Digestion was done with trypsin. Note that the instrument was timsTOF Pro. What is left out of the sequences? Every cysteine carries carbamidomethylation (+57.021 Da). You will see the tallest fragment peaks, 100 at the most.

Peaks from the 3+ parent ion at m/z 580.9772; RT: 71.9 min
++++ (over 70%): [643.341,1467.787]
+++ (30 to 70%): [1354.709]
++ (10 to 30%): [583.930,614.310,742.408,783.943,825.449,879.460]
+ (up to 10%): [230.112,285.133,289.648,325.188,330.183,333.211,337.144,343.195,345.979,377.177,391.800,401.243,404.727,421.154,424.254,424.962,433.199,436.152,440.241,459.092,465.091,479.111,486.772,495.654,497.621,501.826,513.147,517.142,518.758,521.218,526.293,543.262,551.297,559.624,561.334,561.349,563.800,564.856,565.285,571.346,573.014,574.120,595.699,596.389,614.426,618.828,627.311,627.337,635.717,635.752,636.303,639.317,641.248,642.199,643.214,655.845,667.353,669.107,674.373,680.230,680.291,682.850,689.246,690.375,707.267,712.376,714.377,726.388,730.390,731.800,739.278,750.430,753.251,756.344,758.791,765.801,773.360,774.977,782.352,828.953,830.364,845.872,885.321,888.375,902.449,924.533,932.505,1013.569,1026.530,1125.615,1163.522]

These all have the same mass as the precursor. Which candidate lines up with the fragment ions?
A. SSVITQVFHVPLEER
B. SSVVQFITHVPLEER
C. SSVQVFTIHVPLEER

Choice A (SSVITQVFHVPLEER).

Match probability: 0.99
Annotation:
230.112 → internal TQ
285.133 → internal FH
325.188 → internal ITQ-H2O
343.195 → internal ITQ
433.199 → y3+
440.241 → y7++
618.828 → y10-NH3++
627.337 → y10++
643.341 → y5+
742.408 → y6+
783.943 → y13++
879.460 → y7+
1026.530 → y8+
1125.615 → y9+
1354.709 → y11+
1467.787 → y12+